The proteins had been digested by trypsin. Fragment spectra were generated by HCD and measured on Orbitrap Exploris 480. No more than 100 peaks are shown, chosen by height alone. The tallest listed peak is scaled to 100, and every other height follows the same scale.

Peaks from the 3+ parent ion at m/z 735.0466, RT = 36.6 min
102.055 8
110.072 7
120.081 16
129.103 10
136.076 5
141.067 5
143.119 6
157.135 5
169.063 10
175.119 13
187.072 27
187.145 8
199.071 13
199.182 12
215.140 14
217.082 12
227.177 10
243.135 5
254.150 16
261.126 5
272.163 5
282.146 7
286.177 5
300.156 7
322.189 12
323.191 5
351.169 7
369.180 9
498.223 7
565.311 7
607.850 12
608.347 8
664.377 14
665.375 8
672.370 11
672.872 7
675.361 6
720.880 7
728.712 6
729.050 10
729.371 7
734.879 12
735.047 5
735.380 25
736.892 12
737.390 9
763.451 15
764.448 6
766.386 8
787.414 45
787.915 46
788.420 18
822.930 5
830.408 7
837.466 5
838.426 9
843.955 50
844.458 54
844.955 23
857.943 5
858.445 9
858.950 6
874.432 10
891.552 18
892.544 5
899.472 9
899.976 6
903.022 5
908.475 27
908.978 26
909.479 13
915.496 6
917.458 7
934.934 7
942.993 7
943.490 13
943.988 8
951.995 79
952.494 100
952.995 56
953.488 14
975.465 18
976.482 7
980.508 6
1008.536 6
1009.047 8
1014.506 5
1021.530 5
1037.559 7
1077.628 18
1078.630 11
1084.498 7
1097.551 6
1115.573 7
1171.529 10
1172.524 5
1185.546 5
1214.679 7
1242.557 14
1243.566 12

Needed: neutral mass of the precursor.
The m/z less the proton mass (1.00728), all multiplied by 3, is 2202.118 Da.

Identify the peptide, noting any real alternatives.
VERESQTLATITFQNYFR (99%)

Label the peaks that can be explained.
102.055 → Imm-E
120.081 → Imm-F
136.076 → Imm-Y
175.119 → y(1)
243.135 → y(3) 2+
300.156 → y(4) 2+
322.189 → y(2)
323.191 → y(2) iso1
729.050 → parent-H2O 3+
729.371 → parent-NH3 3+
735.047 → parent 3+
830.408 → b(7)
874.432 → y(6)
915.496 → a(8)
943.490 → b(8)
975.465 → y(7)
1014.506 → b(9)
1097.551 → b(10)-H2O
1115.573 → b(10)